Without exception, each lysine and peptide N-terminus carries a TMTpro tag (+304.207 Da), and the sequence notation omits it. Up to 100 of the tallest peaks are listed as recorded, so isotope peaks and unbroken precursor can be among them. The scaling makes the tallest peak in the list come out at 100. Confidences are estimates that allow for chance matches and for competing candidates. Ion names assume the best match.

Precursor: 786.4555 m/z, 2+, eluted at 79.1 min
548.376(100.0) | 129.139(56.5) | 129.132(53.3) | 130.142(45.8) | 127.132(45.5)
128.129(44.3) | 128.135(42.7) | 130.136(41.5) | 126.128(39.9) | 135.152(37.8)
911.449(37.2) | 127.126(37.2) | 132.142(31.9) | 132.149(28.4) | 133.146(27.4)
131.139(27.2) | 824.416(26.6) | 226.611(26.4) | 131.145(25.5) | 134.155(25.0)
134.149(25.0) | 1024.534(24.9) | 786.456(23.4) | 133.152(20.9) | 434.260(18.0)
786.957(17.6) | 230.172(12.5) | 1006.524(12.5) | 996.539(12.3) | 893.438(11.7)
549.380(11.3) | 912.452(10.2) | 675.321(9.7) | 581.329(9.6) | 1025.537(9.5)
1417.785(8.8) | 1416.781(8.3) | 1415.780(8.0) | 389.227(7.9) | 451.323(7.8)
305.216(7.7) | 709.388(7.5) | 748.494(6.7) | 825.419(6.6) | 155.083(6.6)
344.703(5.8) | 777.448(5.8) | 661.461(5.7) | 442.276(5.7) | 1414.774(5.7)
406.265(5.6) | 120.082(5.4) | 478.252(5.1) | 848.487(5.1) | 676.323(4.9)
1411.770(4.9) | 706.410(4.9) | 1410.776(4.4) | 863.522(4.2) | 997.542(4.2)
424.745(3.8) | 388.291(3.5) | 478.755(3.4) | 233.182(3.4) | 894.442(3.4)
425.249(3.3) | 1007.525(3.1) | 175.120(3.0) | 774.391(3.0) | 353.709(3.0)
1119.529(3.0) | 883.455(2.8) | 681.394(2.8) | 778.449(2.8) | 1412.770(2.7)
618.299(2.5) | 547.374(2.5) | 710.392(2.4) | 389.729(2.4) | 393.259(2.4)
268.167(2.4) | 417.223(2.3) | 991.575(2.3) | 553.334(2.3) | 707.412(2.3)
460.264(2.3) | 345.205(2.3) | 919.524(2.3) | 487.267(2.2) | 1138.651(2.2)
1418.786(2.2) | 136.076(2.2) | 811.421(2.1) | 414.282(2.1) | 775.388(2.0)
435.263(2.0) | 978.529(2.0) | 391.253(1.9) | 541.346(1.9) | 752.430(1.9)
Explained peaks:
y1+ 451.323
y2+ 548.376
y3+ 661.461
y4+ 748.494
y5+ 863.522
y6+ 991.575
y7+ 1138.651
b1+ 434.260
b2+ 581.329
b3+ 709.388
b4+ 824.416
b5+ 911.449
b6+ 1024.534
b5-H2O+ 893.438
b6-H2O+ 1006.524
a1+ 406.265
a2+ 553.334
a3+ 681.394
a5+ 883.455
a6+ 996.539
parent-H2O++ 777.448
parent++ 786.456
imm F 120.082
tag ion 305.216
reporter 126.128
reporter 127.126
reporter 127.132
reporter 128.129
reporter 128.135
reporter 129.132
reporter 129.139
reporter 130.136
reporter 130.142
reporter 131.139
reporter 131.145
reporter 132.142
reporter 132.149
reporter 133.146
reporter 133.152
reporter 134.149
reporter 134.155
reporter 135.152
b1+ isotope 435.263
y2+ isotope 549.380
b3+ isotope 710.392
parent++ isotope 786.957
b4+ isotope 825.419
b5-H2O+ isotope 894.442
b5+ isotope 912.452
a6+ isotope 997.542
b6-H2O+ isotope 1007.525
b6+ isotope 1025.537
Assignment: EFQDSIPK
Confidence: very high
PTMs: only the fixed ones; Formula: C59[13C]14H116N12[15N]4O21; Calculated mass: 1570.8852 Da; Backbone bonds with an ion: 7 of 7; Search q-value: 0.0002; Protein match: Gamma-tubulin complex component 3 (Tubgcp3, P58854); Residues: 833-840; Organism: Mus musculus; Order taken from the database: none
Another precursor seems to contribute: QTTAAAAATFSEQVGGGSGGAGR, charge 3, m/z 786.07; its peaks: y1+ 175.120, y5+ 417.223, y8+ 618.299, y9+ 675.321, b4+ 706.410, y10+ 774.391, b6+ 848.487, b7+ 919.524

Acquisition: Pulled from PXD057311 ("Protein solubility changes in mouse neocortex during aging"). Species sampled: Mus musculus. The study examines how protein solubility changes in mouse neocortex during aging, profiling the insoluble proteome (insolubilome) as a readout of proteostasis. Neocortex tissue fractions from mice of different ages were labelled with 18-plex TMT, pooled and fractionated, so every run contains all conditions. Sample conditions: run type: fraction series; material: neocortex; fraction: basic pH fraction 64. The proteins had been digested by trypsin. Note that the data were acquired on Orbitrap Exploris 480 with HCD fragmentation.